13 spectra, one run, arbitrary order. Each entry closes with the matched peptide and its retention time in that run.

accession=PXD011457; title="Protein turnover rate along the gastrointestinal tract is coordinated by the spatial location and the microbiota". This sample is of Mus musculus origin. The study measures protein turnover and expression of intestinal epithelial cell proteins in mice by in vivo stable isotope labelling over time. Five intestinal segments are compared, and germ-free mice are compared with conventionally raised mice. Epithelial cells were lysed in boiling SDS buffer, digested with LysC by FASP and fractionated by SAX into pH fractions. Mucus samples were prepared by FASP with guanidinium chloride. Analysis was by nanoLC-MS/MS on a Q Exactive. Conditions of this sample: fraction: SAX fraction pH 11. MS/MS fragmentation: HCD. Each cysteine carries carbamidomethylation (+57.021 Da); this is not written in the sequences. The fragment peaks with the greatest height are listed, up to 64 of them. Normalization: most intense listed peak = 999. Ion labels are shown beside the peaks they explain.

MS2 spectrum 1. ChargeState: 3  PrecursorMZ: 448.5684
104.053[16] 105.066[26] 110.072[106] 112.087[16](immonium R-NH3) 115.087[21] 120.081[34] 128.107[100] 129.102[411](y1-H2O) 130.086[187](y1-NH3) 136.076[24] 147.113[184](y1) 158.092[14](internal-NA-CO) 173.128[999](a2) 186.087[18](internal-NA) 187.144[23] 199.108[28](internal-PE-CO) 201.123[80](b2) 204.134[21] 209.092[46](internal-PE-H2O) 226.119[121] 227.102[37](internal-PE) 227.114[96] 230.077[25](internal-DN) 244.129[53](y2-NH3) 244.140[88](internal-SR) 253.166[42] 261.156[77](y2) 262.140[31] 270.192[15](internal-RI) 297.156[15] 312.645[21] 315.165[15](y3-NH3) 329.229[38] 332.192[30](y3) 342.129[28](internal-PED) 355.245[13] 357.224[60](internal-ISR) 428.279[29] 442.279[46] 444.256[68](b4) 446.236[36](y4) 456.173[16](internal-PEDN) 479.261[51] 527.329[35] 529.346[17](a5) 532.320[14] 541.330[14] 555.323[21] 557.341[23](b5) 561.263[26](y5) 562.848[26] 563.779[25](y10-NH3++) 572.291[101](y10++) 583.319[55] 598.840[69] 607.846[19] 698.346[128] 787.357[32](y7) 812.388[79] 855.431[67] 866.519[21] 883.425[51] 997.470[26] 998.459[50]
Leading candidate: SISRIPEDNANK
Confidence in the match: firm
RT: 18.3 min

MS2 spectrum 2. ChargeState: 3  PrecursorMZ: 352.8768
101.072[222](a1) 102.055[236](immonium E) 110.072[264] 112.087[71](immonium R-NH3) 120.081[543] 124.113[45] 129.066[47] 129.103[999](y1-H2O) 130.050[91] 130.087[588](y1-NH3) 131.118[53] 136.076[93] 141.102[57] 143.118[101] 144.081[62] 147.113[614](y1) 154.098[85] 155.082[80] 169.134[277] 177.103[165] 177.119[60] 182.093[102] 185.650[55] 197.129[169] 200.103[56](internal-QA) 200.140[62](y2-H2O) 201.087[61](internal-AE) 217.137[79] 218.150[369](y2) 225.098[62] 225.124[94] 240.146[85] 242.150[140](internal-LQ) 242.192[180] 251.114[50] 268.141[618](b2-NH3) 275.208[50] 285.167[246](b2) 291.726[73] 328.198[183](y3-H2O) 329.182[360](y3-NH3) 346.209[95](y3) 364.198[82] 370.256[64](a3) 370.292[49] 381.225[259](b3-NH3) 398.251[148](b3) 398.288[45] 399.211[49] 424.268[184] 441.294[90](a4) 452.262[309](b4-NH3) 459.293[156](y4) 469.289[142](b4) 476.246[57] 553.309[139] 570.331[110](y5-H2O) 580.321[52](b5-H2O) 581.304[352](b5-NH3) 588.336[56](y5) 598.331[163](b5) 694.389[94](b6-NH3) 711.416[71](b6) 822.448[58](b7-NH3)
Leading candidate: QRLAELQAK
Confidence in the match: firm
RT: 17.4 min

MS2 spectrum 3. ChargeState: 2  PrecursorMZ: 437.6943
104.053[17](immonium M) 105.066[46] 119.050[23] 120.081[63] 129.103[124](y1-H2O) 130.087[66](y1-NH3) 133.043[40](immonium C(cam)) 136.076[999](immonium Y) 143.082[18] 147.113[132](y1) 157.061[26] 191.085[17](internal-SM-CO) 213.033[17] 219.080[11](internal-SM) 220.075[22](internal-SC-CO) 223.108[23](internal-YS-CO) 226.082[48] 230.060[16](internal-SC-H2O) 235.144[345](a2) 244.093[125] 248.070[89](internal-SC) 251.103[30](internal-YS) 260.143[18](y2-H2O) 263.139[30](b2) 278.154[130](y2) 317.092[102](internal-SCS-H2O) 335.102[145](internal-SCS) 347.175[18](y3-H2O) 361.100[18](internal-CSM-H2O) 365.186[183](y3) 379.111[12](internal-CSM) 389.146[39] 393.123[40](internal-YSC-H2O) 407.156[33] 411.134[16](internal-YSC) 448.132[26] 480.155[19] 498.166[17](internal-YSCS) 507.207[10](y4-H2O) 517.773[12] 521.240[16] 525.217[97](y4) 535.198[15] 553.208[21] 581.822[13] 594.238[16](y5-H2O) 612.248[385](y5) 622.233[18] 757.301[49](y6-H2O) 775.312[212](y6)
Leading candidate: VYSCSMK
Confidence in the match: firm
RT: 12.3 min

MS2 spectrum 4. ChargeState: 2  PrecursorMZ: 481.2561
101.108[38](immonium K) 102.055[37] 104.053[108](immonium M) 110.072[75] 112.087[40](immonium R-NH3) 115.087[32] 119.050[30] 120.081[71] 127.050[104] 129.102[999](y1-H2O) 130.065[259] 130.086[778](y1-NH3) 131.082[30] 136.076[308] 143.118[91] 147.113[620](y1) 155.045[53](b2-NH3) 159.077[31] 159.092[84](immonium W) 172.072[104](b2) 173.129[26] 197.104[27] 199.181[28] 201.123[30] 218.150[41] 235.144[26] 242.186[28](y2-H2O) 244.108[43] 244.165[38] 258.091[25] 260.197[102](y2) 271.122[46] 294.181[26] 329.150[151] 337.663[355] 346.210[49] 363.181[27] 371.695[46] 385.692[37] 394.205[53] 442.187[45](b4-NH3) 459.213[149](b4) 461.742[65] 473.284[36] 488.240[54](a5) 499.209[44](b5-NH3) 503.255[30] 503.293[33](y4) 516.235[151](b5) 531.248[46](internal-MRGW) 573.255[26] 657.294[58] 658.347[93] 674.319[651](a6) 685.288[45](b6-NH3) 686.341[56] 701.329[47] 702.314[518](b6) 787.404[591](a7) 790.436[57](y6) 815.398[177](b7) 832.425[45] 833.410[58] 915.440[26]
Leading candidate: GNMRGWLK
Confidence in the match: firm
RT: 33.6 min

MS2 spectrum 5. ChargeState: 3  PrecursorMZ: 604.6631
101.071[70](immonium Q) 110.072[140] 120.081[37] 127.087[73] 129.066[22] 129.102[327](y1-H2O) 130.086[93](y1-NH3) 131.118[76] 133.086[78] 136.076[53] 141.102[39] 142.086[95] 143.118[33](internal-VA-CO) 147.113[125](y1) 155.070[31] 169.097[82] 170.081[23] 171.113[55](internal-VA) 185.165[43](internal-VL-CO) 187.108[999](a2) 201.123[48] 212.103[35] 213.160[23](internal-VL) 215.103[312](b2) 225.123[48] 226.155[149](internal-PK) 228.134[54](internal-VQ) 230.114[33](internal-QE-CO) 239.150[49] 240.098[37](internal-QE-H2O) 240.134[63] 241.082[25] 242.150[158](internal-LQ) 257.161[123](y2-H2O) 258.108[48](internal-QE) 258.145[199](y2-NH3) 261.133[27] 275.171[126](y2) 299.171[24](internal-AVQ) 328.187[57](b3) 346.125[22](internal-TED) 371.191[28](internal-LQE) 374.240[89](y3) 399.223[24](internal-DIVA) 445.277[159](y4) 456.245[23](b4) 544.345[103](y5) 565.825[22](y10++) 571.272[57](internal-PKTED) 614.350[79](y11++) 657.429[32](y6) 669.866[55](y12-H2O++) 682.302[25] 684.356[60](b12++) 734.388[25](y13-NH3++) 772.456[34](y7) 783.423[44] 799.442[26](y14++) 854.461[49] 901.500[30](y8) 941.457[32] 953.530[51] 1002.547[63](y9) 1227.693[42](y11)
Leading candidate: DVLQEPKTEDIVAVQK
Confidence in the match: firm
RT: 73.3 min

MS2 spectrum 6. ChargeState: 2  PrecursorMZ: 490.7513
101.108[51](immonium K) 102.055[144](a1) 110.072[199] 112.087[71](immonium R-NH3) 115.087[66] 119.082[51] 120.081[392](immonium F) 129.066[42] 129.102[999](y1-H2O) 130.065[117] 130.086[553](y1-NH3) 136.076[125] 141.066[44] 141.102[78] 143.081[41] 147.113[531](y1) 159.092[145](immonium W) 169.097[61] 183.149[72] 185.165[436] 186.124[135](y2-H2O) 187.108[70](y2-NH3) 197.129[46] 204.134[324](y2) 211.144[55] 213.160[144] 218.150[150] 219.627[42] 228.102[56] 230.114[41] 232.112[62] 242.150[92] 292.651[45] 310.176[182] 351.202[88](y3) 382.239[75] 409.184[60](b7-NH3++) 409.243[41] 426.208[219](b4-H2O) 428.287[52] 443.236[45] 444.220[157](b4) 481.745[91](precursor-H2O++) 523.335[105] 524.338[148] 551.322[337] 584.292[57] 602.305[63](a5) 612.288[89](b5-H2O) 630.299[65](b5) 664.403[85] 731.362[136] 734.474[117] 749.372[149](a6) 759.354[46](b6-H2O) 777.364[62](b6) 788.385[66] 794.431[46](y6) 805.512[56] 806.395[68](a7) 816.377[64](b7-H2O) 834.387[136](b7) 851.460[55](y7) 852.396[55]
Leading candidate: EGTRWFGK
Confidence in the match: firm
RT: 28.5 min

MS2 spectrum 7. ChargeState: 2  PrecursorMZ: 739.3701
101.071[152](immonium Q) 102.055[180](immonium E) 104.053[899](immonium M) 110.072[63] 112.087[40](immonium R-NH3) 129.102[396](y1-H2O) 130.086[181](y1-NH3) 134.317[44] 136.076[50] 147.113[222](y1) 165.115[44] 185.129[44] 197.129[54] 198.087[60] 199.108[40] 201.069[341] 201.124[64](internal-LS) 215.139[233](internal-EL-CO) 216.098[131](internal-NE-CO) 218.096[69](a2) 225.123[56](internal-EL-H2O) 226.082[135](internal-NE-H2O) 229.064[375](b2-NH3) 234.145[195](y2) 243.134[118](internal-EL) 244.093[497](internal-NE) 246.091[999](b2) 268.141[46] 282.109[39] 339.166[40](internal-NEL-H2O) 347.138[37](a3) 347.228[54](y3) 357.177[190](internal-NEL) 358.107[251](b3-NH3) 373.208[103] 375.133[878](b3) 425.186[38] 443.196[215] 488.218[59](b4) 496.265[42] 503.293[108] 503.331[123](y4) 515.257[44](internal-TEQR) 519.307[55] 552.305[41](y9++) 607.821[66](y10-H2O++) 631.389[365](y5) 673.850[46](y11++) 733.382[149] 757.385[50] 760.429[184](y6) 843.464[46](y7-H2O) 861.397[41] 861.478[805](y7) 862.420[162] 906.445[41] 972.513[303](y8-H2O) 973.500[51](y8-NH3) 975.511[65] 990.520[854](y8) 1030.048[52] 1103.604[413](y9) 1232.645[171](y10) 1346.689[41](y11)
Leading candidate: MNELETEQRLSK
Confidence in the match: firm
RT: 37.6 min

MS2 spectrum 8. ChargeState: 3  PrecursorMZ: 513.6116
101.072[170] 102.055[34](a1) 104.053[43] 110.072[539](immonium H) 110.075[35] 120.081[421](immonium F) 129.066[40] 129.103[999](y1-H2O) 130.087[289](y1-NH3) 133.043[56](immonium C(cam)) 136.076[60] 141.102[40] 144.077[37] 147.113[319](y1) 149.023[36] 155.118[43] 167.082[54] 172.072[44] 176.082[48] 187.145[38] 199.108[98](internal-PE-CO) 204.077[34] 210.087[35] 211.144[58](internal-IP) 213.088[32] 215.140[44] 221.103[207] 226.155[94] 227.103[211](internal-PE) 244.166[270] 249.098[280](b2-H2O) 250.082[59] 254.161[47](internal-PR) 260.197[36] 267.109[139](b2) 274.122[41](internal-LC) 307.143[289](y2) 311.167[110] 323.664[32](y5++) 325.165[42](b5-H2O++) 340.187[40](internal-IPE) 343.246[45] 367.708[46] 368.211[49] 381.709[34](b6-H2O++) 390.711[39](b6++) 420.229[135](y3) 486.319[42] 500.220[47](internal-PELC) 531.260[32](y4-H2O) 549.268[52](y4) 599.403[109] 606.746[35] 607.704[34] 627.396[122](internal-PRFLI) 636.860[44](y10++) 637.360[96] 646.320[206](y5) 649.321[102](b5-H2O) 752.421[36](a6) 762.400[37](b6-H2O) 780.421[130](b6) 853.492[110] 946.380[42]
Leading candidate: EHPRFLIPELCK
Confidence in the match: firm
RT: 84.5 min

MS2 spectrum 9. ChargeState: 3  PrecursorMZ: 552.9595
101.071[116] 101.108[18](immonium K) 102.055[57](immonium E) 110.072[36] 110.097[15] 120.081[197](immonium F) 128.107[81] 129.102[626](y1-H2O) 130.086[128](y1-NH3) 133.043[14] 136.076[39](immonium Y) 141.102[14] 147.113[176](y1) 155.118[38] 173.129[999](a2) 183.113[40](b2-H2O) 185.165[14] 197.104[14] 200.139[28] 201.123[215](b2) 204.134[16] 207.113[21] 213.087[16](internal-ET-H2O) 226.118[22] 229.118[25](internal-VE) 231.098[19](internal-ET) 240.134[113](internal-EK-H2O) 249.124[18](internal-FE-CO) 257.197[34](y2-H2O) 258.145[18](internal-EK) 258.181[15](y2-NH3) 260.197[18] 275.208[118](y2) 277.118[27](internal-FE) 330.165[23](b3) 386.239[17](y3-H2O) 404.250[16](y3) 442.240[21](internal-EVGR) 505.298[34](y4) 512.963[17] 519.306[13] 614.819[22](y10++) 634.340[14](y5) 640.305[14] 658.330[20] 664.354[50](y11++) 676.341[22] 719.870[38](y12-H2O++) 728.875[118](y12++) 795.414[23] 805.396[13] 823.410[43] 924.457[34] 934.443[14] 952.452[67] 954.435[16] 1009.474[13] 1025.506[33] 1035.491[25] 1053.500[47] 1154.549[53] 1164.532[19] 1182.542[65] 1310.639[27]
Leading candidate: TVEVGRAYFETEKK
Confidence in the match: firm
RT: 41.6 min

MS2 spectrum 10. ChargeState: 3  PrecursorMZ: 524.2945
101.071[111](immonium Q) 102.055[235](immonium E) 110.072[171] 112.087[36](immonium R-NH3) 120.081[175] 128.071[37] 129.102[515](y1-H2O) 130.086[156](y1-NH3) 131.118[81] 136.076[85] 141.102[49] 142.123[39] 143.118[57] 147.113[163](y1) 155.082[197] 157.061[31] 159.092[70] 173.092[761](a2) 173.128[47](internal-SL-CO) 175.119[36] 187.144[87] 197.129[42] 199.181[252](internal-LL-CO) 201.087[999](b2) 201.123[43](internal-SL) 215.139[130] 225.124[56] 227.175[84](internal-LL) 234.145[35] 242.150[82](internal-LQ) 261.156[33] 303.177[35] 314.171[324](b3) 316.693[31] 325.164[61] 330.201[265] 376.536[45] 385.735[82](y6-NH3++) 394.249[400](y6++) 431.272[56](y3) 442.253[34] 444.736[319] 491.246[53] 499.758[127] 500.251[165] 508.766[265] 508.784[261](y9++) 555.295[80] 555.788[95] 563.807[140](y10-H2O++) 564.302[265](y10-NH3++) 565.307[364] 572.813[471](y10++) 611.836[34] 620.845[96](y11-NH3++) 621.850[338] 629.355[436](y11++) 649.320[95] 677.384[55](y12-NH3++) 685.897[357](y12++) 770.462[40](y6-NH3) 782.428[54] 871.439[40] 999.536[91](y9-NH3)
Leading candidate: AELLQGGDSLRQRK
Confidence in the match: firm
RT: 31.1 min

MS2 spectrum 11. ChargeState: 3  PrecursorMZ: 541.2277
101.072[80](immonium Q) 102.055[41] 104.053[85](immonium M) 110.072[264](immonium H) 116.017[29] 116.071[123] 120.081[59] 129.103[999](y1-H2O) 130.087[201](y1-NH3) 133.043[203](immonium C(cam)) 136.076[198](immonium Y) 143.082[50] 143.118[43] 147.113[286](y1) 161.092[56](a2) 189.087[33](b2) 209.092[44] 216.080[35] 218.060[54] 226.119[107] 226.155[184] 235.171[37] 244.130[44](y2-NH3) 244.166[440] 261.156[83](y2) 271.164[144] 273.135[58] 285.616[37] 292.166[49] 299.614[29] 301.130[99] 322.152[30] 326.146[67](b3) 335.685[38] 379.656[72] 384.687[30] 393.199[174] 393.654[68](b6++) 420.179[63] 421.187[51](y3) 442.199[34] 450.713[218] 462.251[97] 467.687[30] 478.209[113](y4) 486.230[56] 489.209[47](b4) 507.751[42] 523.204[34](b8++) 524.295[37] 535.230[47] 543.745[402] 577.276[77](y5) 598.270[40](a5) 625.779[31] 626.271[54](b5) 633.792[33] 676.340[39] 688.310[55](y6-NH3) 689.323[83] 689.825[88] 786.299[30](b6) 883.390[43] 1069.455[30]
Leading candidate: STHYHCMQVGCNK
Confidence in the match: firm
RT: 12.5 min

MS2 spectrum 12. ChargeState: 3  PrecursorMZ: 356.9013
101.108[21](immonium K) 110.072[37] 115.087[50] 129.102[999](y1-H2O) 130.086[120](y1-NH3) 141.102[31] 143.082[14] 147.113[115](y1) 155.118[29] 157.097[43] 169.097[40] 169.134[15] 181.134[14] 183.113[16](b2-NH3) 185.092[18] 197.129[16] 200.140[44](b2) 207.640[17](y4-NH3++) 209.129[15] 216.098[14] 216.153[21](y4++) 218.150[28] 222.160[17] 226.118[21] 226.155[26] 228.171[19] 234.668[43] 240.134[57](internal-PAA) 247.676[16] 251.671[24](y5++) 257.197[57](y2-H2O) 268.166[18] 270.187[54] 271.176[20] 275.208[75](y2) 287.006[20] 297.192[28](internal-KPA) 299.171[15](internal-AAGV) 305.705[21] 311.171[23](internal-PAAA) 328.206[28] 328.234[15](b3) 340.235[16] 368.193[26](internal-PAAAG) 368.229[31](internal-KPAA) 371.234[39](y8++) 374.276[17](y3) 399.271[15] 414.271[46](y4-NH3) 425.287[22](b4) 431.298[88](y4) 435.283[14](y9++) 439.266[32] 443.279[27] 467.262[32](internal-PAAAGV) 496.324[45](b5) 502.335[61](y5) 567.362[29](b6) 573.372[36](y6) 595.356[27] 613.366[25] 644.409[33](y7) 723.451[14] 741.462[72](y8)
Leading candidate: AKKPAAAGVKK
Confidence in the match: firm
RT: 3.1 min

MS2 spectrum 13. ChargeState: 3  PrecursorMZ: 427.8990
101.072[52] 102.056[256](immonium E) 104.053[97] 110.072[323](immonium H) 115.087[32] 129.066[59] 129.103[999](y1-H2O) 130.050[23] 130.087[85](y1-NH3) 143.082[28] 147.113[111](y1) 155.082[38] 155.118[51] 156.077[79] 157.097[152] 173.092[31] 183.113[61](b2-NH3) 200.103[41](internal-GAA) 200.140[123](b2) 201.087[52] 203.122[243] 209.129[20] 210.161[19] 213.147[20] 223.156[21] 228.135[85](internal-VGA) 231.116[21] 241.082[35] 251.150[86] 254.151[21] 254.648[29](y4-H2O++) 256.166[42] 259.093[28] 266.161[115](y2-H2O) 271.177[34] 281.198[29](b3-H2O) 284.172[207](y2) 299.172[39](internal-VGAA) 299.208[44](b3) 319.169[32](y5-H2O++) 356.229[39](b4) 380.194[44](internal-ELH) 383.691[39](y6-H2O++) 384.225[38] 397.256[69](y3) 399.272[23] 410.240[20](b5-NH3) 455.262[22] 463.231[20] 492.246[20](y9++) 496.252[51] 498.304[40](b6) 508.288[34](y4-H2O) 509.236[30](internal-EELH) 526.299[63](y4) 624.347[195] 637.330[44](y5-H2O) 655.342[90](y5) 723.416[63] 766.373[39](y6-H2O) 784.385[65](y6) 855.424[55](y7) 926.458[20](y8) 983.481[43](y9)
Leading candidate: AKVGAAEEELHK
Confidence in the match: firm
RT: 14.5 min